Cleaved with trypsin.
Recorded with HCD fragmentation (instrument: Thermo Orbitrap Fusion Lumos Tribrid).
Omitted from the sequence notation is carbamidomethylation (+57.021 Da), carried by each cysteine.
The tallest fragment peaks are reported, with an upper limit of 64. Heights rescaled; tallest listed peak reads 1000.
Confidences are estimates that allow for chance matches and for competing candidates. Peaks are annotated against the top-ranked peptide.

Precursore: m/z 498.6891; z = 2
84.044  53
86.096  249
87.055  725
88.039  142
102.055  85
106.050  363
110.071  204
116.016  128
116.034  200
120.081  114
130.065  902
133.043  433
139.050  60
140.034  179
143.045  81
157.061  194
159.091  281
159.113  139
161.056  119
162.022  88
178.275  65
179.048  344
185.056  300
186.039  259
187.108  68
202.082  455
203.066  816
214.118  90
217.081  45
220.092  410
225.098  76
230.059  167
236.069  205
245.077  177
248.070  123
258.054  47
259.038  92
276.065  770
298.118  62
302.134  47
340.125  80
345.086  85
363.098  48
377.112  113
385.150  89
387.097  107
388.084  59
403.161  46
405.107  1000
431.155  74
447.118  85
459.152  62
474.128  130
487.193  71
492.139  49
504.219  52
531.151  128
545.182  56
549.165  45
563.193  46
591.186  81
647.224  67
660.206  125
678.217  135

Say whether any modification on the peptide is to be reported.
No, there is none to report.

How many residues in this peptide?
Length: 8 residues.

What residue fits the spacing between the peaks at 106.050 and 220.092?
It works out to 114.042, which fits asparagine (N) (residue mass 114.043).

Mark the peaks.
405.11 (b3), 203.07 (y2-NH3), 276.07 (b2), 87.06 (immonium N), 202.08 (y2-H2O), 133.04 (a1), 220.09 (y2), 106.05 (y1), 159.09 (immonium W), 245.08 (internal-DE), 88.04 (y1-H2O), 159.11 (internal-SV-CO), 678.22 (b5), 660.21 (b5-H2O), 248.07 (a2), 377.11 (a3), 387.10 (b3-H2O), 214.12 (internal-VN), 385.15 (internal-EWS-H2O), 102.06 (immonium E), 591.19 (b4), 431.16 (internal-DEW), 187.11 (internal-SV), 84.04 (immonium E-H2O), 258.05 (b2-H2O), 302.13 (y3-NH3), 563.19 (a4), 403.16 (internal-EWS), 217.08 (internal-DE-CO)

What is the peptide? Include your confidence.
CDEWSVNS (99%)

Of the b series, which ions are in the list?
b2, b3, b4 and b5.

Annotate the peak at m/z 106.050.
m/z 106.050 is identified as y1, representing the last residue (S), charge 1+.

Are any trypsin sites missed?
It has none.

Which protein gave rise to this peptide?
Serotransferrin (TF, P02787), residues 374 to 381.